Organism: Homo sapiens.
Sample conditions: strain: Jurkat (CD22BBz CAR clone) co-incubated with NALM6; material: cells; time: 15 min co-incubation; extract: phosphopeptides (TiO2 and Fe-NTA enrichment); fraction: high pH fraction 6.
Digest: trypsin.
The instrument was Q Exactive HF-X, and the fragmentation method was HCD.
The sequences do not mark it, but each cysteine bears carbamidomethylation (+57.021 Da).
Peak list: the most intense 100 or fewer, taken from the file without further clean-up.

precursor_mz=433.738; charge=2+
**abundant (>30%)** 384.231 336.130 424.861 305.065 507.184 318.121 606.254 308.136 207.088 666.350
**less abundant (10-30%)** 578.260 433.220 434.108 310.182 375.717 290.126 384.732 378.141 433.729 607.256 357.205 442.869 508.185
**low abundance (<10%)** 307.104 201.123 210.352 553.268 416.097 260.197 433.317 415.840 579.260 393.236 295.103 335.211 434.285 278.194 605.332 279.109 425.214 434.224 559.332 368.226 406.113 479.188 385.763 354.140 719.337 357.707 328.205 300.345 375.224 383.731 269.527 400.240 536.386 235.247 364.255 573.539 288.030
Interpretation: TVLQDER(+6.02)
Reliability: 60%
Measured neutral mass: 865.461 Da
Peak annotations: 201.123: b2, 310.182: y2, 553.268: y4, 666.350: y5